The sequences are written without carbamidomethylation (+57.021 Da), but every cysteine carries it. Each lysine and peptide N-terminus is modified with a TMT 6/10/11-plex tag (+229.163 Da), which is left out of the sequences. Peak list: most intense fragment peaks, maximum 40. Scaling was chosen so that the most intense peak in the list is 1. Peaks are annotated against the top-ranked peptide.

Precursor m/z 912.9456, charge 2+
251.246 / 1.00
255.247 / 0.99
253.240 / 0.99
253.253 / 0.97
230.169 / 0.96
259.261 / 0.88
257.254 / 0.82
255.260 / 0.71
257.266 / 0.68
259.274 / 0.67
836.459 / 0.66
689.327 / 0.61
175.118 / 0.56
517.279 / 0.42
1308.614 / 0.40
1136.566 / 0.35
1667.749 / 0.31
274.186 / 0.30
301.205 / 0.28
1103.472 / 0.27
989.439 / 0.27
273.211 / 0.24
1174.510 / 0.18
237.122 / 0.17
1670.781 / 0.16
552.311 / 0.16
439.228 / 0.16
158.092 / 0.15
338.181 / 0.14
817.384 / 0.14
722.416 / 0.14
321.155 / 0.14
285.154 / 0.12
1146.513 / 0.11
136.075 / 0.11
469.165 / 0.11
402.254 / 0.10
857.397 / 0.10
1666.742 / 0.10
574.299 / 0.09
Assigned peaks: 175.118 is y1; 338.181 is y2; 439.228 is y3; 552.311 is y4; 722.416 is y6; 836.459 is y7; 1136.566 is y10; 1308.614 is y12; 301.205 is b1; 402.254 is b2; 517.279 is b3; 574.299 is b4; 689.327 is b5; 817.384 is b6; 989.439 is b8; 1103.472 is b9; 1174.510 is b10; 158.092 is y1-17; 321.155 is y2-17; 273.211 is a1; 1146.513 is a10; 285.154 is internal NAV; 136.075 is imm(Y); 230.169 is whole tag
Plausible peptides:
  ATDGDQGDNAVITYR	very high
Modifications: only the fixed ones
Chemical formula: C73[13C]4H122N21[15N]O29
Precursor mass error: -4.7 ppm
Share of listed intensity explained: 43%
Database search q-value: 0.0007
Protein's organism: Mytilus galloprovincialis
Residues the ladder does not order: G7-D8

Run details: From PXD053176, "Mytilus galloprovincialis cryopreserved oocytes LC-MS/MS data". The sample was sourced from Mytilus galloprovincialis. Sample details: material: oocytes; multiplexed conditions: seawater control, DMSO 1.5 M, ethylene glycol 1.5 M, each cryoprotectant with flash freezing or monitored slow freezing; fraction: 1. The protein sample was treated with trypsin for digestion. MS/MS acquired on LTQ Orbitrap Elite.